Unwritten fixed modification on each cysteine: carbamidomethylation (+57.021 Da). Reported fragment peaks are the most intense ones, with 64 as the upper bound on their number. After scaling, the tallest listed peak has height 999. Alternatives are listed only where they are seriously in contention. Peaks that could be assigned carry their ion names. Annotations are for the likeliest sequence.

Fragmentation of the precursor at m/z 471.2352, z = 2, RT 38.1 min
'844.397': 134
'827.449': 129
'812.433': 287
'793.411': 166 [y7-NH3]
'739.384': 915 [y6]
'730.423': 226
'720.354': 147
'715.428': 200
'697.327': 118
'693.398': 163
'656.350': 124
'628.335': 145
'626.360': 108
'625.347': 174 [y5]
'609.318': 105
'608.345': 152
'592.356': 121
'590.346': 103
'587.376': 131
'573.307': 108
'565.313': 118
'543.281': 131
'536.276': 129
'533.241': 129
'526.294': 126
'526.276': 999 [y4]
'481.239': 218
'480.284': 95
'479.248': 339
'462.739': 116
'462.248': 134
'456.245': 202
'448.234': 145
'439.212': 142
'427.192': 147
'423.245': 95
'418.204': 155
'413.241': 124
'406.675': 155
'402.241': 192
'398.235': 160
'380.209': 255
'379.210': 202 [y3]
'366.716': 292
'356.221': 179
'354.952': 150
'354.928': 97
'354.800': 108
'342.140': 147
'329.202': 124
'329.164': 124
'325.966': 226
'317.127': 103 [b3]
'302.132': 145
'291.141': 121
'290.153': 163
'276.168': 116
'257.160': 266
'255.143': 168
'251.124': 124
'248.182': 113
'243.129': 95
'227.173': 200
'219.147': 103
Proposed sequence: MANVFGFR, 98%
Modifications: none
Calculated monoisotopic mass: 940.4589 Da
Precursor mass error: -3.2 ppm
Share of listed intensity explained: 22%
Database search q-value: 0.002
Source protein: Imidazolonepropionase related amidohydrolase (CCNA_02050, A0A0H3C824)
Species: Caulobacter vibrioides
Peptide ends: one end was not made by the enzyme

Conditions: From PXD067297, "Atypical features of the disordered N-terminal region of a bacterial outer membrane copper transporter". Sample origin: Caulobacter vibrioides NA1000. Digestion of the proteins employed trypsin. Instrument for these spectra: timsTOF Pro.